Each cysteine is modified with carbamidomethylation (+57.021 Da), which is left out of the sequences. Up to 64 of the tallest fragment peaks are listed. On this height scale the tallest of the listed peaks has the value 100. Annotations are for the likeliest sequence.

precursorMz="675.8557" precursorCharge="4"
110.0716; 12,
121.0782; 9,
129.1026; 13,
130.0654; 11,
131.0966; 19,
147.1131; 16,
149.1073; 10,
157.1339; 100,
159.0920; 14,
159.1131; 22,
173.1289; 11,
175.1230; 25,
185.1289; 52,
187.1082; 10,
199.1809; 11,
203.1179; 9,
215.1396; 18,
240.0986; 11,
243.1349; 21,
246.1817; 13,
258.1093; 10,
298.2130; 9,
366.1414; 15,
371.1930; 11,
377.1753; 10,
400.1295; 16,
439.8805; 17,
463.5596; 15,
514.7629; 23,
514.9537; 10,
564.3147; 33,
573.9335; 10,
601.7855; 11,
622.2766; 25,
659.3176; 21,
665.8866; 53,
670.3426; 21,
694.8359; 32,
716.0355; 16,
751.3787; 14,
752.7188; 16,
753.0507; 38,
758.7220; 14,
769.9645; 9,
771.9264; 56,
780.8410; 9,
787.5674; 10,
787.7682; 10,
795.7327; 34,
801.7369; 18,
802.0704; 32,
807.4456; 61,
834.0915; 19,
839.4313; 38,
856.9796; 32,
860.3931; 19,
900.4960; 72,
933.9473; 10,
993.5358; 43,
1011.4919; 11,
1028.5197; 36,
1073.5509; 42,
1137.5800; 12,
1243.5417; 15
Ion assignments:
129.1026 → y1-H2O
147.1131 → y1
157.1339 → a2
159.0920 → immonium W
159.1131 → internal-SV-CO
185.1289 → b2
187.1082 → internal-SV
215.1396 → internal-IE-CO
240.0986 → internal-EQ-H2O
243.1349 → internal-IE
246.1817 → y2
258.1093 → internal-EQ
298.2130 → b3
371.1930 → internal-IEQ
514.9537 → y12 3+
665.8866 → y10 2+
716.0355 → y17 3+
758.7220 → y18 3+
771.9264 → y12 2+
801.7369 → y19 3+
802.0704 → y19 3+ 13C
807.4456 → y13 2+
839.4313 → y20 3+
856.9796 → y14 2+
900.4960 → y15 2+
993.5358 → y16 2+
1073.5509 → y17 2+
1137.5800 → y18 2+
Rank 1: ALIEQCWSVAPDKRPEFWQIVK (near certain, 99%)
Chemical formula: C125H190N32O33S
Theoretical neutral mass: 2699.3894 Da
Error: +1.6 ppm
Explained intensity: 57%
Residues whose order the peaks leave open: A1-L2, P11-D12, K13-I20

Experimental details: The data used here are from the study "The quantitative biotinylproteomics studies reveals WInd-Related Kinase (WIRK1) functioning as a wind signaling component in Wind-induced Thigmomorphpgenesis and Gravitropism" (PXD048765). The sample was taken from Arabidopsis thaliana. Experimental condition: material: aerial parts; treatment: wind 4 m/s for 5 min; genotype: MKK1-TurboID transgenic. The spectra were recorded on Orbitrap Fusion Lumos.